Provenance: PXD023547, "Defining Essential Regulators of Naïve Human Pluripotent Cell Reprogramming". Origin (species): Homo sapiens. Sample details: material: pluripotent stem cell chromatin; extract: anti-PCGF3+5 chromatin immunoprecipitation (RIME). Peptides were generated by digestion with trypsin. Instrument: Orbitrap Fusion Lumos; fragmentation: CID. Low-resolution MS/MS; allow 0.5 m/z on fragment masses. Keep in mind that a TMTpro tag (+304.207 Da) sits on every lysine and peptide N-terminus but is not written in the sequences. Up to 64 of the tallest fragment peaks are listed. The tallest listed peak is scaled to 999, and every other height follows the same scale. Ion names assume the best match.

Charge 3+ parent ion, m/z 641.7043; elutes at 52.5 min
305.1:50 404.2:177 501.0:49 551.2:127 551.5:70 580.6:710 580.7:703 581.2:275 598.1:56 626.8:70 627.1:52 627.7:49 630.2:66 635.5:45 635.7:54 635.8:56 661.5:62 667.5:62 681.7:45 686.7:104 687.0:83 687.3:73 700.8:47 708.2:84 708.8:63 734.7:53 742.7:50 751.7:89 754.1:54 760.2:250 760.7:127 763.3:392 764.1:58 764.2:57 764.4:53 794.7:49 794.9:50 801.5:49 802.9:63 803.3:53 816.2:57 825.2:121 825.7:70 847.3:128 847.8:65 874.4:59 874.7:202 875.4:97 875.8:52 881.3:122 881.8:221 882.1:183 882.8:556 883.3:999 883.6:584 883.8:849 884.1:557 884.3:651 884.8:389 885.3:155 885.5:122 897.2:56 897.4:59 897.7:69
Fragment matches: {"y7++": 580.6, "y9++ +PD": 686.7, "y10++ +F": 760.2, "b1 +V": 404.2, "b2 +F": 551.2, "b4 +PD": 763.3, "b6++ +KG": 626.8, "b7++ +Y": 708.2, "b9++ +SF": 825.2, "b10++ +V": 874.7}
ID: VFPDKGYSFVR
Conf.: 99%
Theoretical neutral mass: 1922.0911 Da
Precursor mass error: -0.0 ppm
Explained intensity: 20%
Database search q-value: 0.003
Observed mass: 1922.091 Da